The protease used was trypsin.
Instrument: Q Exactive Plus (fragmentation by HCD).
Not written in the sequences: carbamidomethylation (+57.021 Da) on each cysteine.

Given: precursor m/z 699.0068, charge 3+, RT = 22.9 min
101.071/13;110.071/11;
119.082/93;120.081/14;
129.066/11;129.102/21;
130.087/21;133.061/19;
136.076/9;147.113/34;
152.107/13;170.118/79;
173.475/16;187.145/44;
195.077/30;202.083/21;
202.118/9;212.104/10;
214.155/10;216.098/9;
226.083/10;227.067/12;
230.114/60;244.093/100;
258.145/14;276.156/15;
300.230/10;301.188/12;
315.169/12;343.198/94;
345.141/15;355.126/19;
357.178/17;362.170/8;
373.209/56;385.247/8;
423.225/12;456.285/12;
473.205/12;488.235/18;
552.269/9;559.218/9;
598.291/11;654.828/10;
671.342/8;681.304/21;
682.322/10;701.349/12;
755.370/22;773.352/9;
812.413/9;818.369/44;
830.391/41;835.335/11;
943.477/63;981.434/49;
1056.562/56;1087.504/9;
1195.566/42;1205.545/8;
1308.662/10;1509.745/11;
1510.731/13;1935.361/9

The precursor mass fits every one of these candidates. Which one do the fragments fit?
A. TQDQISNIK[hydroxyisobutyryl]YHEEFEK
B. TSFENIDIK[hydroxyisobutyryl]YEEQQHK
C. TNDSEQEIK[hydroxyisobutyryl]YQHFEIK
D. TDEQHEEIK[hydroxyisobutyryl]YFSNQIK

Selected: A, TQDQISNIK[hydroxyisobutyryl]YHEEFEK. Per candidate, the matched b and y ions number 16 for A, 1 for B, 2 for C and 1 for D.

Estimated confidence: highly likely
Identified fragments: {"y1": 147.11, "y2": 276.16, "y3": 423.23, "y4": 552.27, "y5": 681.30, "y6": 818.37, "y7": 981.43, "y8": 1195.57, "y8(2+)": 598.29, "y9": 1308.66, "y9(2+)": 654.83, "y11": 1509.75, "y11(2+)": 755.37, "b2": 230.11, "b3": 345.14, "b4": 473.21, "y1-18": 129.10, "y1-17": 130.09, "y2-18": 258.15, "b2-18": 212.10, "a2": 202.12, "int(ISN)": 315.17, "int(DQI)": 357.18, "int(YHEE)": 559.22, "Imm-Q": 101.07, "Imm-H": 110.07, "Imm-F": 120.08, "Imm-Y": 136.08}